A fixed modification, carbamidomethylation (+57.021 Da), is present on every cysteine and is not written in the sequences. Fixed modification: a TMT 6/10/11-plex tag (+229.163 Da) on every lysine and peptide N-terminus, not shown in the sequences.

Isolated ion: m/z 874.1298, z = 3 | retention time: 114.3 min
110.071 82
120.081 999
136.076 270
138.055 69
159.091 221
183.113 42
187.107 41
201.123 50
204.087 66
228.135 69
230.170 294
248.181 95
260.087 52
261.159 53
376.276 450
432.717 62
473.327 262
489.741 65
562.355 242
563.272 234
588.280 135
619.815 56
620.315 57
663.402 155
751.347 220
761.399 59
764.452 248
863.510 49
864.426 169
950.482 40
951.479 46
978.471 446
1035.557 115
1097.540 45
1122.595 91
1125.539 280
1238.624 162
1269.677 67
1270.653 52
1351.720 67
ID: QDDYLNFILFSGDVTTWK (0.99)
Formula: C117[13C]8H184N24[15N]2O35
Calculated mass: 2619.3626 Da
Precursor error: +1.9 ppm
Share of listed intensity explained: 81%
Backbone bonds with an ion: 14 of 17
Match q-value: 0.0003
Protein: Inter-alpha-trypsin inhibitor heavy chain H3 (ITIH3, P56652)
Species: Bos taurus
Precursor neutral mass: 2619.368 Da
Order taken from the database: Q1-D3, G12-D13
Peaks accounted for:
110.071 82 unassigned
120.081 999 immonium F
136.076 270 immonium Y
138.055 69 unassigned
159.091 221 immonium W
183.113 42 int(VT-H2O)
187.107 41 unassigned
201.123 50 int(VT)
204.087 66 unassigned
228.135 69 int(LN)
230.170 294 tag ion
248.181 95 unassigned
260.087 52 int(SGD)
261.159 53 int(FI)
376.276 450 y1
432.717 62 unassigned
473.327 262 unassigned
489.741 65 unassigned
562.355 242 y2
563.272 234 unassigned
588.280 135 b3
619.815 56 unassigned
620.315 57 unassigned
663.402 155 y3
751.347 220 b4
761.399 59 unassigned
764.452 248 y4
863.510 49 y5
864.426 169 b5
950.482 40 a6
951.479 46 a6 iso1
978.471 446 b6
1035.557 115 y7
1097.540 45 a7
1122.595 91 y8
1125.539 280 b7
1238.624 162 b8
1269.677 67 y9
1270.653 52 unassigned
1351.720 67 b9

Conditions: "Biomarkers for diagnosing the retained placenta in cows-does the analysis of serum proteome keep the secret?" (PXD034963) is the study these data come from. The sample under study is from Bos taurus. Conditions of this sample: material: serum; time: 12-24 h after calving; mixed groups: retained placenta and physiologic puerperium samples plus pooled internal standard. Digestion was done with trypsin. The spectra were recorded on Q Exactive.